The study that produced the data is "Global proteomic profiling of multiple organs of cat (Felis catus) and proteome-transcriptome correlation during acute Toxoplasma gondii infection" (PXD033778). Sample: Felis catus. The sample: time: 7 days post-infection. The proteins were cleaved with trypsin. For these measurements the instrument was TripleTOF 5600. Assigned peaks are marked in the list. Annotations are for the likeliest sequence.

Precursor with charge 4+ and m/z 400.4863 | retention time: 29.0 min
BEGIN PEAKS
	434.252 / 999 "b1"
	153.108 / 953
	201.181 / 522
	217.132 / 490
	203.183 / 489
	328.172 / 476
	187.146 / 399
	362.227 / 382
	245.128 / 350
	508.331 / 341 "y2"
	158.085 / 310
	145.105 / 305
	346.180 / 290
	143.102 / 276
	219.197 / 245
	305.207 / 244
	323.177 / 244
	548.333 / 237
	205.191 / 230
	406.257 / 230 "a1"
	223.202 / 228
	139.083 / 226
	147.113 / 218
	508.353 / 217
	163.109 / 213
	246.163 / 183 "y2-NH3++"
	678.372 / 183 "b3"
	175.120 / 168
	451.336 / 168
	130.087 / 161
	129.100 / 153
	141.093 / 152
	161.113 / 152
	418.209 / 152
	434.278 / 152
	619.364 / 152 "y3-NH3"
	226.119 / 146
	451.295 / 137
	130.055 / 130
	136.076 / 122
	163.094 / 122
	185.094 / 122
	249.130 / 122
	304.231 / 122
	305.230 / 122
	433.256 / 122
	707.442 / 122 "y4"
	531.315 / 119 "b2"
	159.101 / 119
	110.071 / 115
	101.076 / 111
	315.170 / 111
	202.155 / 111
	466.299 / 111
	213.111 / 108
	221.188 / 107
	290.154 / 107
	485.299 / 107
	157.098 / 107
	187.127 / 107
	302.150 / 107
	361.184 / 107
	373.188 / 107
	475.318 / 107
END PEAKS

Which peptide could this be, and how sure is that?
1. [iTRAQ8plex]-EPFTIAQGK[iTRAQ8plex]	95%